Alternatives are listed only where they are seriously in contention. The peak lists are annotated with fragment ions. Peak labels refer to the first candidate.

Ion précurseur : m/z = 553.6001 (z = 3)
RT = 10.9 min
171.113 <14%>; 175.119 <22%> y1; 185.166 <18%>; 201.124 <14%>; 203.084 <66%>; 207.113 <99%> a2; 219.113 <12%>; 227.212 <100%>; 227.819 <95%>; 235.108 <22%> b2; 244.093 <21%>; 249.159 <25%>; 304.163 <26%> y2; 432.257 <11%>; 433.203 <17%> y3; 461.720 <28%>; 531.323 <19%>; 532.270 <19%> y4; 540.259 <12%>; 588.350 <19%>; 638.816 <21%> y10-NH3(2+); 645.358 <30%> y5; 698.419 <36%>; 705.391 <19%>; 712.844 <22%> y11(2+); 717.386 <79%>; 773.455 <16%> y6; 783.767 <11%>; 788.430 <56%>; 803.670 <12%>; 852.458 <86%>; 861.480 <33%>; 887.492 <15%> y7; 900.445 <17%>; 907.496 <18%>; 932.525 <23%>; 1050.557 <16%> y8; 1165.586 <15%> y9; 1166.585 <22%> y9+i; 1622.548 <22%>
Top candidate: SFMQDYNKLVEER 0.99
Modifications: none; Formula: C72H111N19O24S; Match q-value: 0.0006

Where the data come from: Protease: trypsin. Mass spectrometer: Orbitrap Exploris 240.